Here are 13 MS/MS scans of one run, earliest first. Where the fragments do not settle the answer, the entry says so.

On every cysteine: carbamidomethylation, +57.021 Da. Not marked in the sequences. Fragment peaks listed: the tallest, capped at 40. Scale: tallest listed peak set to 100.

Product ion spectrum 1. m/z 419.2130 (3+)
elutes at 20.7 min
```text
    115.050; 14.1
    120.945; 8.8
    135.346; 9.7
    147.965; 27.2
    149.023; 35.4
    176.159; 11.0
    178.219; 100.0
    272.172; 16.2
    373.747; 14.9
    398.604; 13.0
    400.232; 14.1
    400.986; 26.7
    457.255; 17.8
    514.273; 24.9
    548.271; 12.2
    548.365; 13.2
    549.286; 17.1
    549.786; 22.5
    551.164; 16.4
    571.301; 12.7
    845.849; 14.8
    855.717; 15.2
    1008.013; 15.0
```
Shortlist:
1. GTGR(+28.03)GGGGGGGGGAPR (prob. 35%)
Marked peaks: [(272.172, "y2"), (400.232, "b4"), (457.255, "b5"), (514.273, "b6"), (549.286, "y14^2"), (549.786, "y14^2+i"), (571.301, "b7")]

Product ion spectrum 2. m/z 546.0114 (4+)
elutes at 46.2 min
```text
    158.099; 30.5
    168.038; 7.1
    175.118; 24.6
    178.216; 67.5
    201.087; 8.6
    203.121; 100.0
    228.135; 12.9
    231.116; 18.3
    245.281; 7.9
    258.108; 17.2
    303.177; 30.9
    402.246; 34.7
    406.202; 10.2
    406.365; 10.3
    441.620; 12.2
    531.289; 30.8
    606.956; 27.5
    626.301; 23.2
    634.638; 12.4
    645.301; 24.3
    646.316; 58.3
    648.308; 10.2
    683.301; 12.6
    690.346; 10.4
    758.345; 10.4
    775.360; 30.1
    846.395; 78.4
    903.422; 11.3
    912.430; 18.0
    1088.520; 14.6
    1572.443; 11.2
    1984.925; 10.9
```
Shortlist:
1. MVQEAEK(+114.04)YK(+114.04)AEDEVQR (prob. 70%)
Marked peaks: [(175.118, "y1"), (201.087, "EA internal"), (203.121, "a2"), (228.135, "VQ internal"), (231.116, "b2"), (258.108, "QE internal"), (303.177, "y2"), (402.246, "y3"), (531.289, "y4"), (626.301, "y9^2"), (646.316, "y5"), (775.360, "y6"), (846.395, "y7"), (903.422, "y13-17^2"), (912.430, "b7-18")]

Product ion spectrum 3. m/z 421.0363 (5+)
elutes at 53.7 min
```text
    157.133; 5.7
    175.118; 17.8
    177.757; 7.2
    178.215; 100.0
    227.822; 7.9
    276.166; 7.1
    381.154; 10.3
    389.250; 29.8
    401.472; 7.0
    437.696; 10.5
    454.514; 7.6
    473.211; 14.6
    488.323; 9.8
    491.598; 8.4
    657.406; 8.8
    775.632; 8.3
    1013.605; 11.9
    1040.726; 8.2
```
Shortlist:
1. AN(+0.98)GTTVHVGIHPSK(+114.04)VVITR (prob. 80%)
Marked peaks: [(175.118, "y1"), (276.166, "y2"), (389.250, "y3"), (488.323, "y4"), (1013.605, "y8")]

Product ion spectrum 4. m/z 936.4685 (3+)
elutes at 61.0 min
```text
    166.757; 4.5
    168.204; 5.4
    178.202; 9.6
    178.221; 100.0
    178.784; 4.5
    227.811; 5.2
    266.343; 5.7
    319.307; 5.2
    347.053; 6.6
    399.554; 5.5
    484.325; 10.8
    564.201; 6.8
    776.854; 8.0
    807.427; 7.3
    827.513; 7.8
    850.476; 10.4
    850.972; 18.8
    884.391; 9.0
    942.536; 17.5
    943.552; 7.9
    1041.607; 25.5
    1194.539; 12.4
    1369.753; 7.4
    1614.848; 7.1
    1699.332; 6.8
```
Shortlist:
1. HCEHTK(+114.04)SLSPFNDVVDK(+114.04)TPVIR (prob. 35%)
Marked peaks: [(484.325, "y4"), (564.201, "b4"), (776.854, "b12^2"), (807.427, "y13^2"), (827.513, "y6"), (942.536, "y7"), (1041.607, "y8"), (1194.539, "b9"), (1369.753, "y11")]

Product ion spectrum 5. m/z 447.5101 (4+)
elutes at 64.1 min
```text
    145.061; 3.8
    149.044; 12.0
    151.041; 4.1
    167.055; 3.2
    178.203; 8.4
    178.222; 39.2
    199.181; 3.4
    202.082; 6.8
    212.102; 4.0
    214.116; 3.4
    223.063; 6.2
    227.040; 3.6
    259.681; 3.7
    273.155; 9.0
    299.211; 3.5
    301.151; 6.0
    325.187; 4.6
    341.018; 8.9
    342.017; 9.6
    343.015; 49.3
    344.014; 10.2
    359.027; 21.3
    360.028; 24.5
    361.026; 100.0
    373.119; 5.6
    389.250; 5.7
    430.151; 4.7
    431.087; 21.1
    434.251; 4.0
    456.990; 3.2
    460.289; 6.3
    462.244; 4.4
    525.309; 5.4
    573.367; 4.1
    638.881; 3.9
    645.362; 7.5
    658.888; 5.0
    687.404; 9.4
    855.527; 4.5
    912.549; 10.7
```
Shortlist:
1. SGGVLPNIHPELLAK(+114.04)K (prob. 80%)
2. SGGVLPNIHPELLAKK(+114.04) (prob. 5%)
Localization is not certain.
Marked peaks (first sequence): [(145.061, "b2"), (202.082, "b3"), (273.155, "a4"), (301.151, "b4"), (389.250, "y2"), (460.289, "y3"), (525.309, "y8^2"), (573.367, "y4"), (638.881, "y10^2"), (687.404, "y11^2"), (912.549, "y7")]

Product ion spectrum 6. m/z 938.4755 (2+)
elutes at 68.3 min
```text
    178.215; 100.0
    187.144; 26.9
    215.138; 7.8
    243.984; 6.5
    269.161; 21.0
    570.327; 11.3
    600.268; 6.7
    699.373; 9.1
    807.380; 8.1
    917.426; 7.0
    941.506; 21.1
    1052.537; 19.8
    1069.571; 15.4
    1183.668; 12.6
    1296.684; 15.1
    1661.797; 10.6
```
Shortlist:
1. TLSDYNIQK(+114.04)ESTLHL (prob. 99%)
Modified residues: a diglycine remnant of ubiquitin on K9
Calculated monoisotopic mass: 1874.9374 Da
Explained intensity: 58%
Residues the ladder does not order: T1-L2, S3-Y5, N6-I7, S11-L13, H14-L15
Marked peaks: [(187.144, "a2"), (215.138, "b2"), (269.161, "y2"), (570.327, "y5"), (699.373, "y6"), (807.380, "b7"), (917.426, "b8-18"), (941.506, "y7"), (1052.537, "y8-17"), (1069.571, "y8"), (1296.684, "y10"), (1661.797, "y13")]

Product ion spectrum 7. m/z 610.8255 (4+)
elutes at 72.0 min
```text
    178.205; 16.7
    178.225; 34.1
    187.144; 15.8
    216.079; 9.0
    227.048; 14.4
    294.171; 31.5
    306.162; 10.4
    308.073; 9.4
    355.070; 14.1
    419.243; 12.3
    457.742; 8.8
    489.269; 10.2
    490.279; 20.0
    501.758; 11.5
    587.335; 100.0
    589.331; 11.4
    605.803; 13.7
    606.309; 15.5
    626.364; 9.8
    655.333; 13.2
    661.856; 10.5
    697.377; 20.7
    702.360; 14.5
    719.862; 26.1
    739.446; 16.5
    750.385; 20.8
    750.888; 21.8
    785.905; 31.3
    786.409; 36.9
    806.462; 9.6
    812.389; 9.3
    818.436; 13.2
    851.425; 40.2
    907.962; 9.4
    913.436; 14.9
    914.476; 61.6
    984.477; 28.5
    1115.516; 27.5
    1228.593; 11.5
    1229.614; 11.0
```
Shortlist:
1. GNIK(+114.04)VLMATNRPDTLDPALMR (prob. 90%)
Modified residues: a diglycine remnant of ubiquitin on K4
Calculated monoisotopic mass: 2439.2726 Da
Explained intensity: 46%
Residues the ladder does not order: G1-V5, T9-L15, M20-R21
Marked peaks: [(294.171, "y5^2"), (306.162, "y2"), (419.243, "y3"), (490.279, "y4"), (587.335, "y5"), (626.364, "b5"), (702.360, "y6"), (739.446, "b6"), (750.385, "y13^2"), (750.888, "y13^2+i"), (785.905, "y14^2"), (786.409, "y14^2+i"), (851.425, "y15^2"), (907.962, "y16^2")]

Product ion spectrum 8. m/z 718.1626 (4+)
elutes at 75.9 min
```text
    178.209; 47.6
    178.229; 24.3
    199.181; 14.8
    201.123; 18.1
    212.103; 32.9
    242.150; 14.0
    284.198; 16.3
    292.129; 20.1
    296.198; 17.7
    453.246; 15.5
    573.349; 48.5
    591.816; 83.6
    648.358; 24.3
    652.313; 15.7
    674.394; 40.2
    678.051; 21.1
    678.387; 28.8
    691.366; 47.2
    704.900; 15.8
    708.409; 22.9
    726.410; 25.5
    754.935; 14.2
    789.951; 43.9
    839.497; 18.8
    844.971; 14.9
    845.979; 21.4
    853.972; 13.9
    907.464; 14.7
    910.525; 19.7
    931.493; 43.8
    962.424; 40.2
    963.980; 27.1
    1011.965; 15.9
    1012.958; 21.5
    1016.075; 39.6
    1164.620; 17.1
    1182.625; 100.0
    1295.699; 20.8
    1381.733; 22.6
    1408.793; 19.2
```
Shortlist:
1. VTIAQGGVLPNIQAVLLPK(+114.04)K(+114.04)TESHK (prob. 30%)
Marked peaks: [(201.123, "b2"), (212.103, "PN internal"), (242.150, "IQ internal"), (284.198, "AVL internal"), (296.198, "b3-18"), (453.246, "PNIQ internal"), (591.816, "y8^2"), (648.358, "y9^2"), (704.900, "y10^2"), (708.409, "b8-18"), (726.410, "b8"), (789.951, "y12^2"), (839.497, "b9"), (844.971, "y13-18^2"), (853.972, "y13^2"), (910.525, "y14^2"), (1016.075, "y16^2"), (1164.620, "y8-18"), (1182.625, "y8"), (1295.699, "y9"), (1408.793, "y10")]

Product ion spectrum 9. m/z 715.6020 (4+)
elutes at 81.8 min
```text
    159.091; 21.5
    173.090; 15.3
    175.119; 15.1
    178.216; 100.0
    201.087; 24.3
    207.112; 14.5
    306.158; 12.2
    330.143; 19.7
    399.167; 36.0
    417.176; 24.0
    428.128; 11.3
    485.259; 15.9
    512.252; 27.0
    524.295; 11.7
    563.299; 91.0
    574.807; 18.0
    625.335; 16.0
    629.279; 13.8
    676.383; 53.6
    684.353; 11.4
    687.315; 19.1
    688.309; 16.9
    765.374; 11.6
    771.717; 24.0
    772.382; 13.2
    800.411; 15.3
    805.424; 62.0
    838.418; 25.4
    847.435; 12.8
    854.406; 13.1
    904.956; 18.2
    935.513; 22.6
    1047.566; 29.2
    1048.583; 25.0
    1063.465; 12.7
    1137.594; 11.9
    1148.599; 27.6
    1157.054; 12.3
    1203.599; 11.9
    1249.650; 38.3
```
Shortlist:
1. EAFSLFDK(+114.04)DGDGTITTK(+114.04)ELGTVMR (prob. 35%)
Marked peaks: [(173.090, "a2"), (175.119, "y1"), (201.087, "b2"), (306.158, "y2"), (330.143, "b3-18"), (417.176, "b4-18"), (563.299, "y5"), (574.807, "y9^2"), (625.335, "y10^2"), (676.383, "y6"), (805.424, "y7"), (838.418, "y15-17^2"), (1047.566, "y8"), (1148.599, "y9"), (1249.650, "y10")]

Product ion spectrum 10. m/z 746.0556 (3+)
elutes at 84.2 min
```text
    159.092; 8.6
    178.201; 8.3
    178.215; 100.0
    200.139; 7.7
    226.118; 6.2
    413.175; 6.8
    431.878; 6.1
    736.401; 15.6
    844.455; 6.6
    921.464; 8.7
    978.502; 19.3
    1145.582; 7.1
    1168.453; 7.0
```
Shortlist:
1. NLK(+114.04)FQVWDLGGQTSIRPY (prob. 90%)
Modified residues: a diglycine remnant of ubiquitin on K3
Calculated monoisotopic mass: 2235.1437 Da
Explained intensity: 35%
Residues the ladder does not order: N1-V6, W7-D8, G11-Q12, T13-Y18
Marked peaks: [(159.092, "imm. W"), (200.139, "a2"), (736.401, "y6"), (844.455, "b6"), (921.464, "y8"), (978.502, "y9"), (1145.582, "b8")]

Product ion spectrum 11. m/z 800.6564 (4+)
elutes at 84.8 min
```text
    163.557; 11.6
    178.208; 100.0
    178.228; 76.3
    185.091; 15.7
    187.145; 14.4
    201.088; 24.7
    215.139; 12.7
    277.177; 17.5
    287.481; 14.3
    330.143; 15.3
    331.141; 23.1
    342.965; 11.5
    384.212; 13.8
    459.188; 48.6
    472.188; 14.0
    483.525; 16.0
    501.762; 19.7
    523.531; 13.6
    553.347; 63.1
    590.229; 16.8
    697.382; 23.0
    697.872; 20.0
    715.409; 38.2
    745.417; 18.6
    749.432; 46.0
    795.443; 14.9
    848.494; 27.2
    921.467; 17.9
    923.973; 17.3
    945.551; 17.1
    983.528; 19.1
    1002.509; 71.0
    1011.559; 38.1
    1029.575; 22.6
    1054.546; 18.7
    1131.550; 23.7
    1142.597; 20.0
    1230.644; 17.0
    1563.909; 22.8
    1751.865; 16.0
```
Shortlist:
1. GLCFPLVK(+114.04)ACVFGNEPK(+114.04)ASDEVPLAPR (prob. 30%)
Marked peaks: [(277.177, "y5^2"), (331.141, "b3"), (553.347, "y5"), (697.382, "y12^2"), (983.528, "y9"), (1011.559, "b8-18"), (1029.575, "b8"), (1054.546, "y10")]

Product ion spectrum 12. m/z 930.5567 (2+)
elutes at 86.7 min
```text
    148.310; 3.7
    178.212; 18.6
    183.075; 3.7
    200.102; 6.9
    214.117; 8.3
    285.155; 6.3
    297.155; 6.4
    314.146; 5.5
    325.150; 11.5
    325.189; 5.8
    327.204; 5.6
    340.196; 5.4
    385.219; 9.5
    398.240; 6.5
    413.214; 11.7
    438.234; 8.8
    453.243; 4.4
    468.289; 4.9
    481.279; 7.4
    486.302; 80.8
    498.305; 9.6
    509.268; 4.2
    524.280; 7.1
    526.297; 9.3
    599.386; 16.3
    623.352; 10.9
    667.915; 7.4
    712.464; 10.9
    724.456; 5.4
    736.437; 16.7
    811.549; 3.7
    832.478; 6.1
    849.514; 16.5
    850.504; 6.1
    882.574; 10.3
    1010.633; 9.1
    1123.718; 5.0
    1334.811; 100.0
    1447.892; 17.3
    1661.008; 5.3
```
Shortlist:
1. AQGGVLPNIQAVLLPK(+114.04)K (prob. 95%)
Modified residues: a diglycine remnant of ubiquitin on K16
Calculated monoisotopic mass: 1859.0993 Da
Explained intensity: 76%
Residues the ladder does not order: A1-Q2, A11-V12, P15-K17
Marked peaks: [(183.075, "b2-17"), (200.102, "b2"), (214.117, "GGV internal"), (314.146, "b4"), (325.189, "LPN internal"), (327.204, "GGVL internal"), (340.196, "PK(+114.04) internal"), (385.219, "a5"), (413.214, "b5"), (453.243, "PNIQ internal"), (468.289, "y3-18"), (486.302, "y3"), (498.305, "a6"), (509.268, "b6-17"), (524.280, "PNIQA internal"), (526.297, "b6"), (599.386, "y4"), (623.352, "b7"), (667.915, "y11^2"), (712.464, "y5"), (724.456, "y12^2"), (882.574, "y7"), (1010.633, "y8"), (1123.718, "y9"), (1334.811, "y11"), (1447.892, "y12"), (1661.008, "y15")]

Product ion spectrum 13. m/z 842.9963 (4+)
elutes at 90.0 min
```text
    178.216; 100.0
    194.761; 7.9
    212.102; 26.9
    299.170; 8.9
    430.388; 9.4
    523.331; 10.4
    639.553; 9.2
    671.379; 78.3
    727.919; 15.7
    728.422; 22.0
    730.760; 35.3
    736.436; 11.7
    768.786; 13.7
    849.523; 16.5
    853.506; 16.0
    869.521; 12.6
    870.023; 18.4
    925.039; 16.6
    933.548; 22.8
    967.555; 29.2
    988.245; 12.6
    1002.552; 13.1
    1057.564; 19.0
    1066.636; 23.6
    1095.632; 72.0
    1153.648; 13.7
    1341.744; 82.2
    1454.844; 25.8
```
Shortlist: none found

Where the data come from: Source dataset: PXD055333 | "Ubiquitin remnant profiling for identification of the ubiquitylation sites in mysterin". The analysed material came from Homo sapiens. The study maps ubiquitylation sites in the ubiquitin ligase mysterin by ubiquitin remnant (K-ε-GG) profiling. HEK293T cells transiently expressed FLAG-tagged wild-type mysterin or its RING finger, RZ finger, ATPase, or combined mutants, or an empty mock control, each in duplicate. Recorded for this sample: strain: HEK293T; material: cells; genotype: mysterin RZ finger mutant (H4509A) overexpression; extract: K-ε-GG ubiquitin remnant peptide enrichment. The proteins were cleaved with trypsin. The fragmentation method was HCD, and the measurements were made on Orbitrap Fusion Lumos.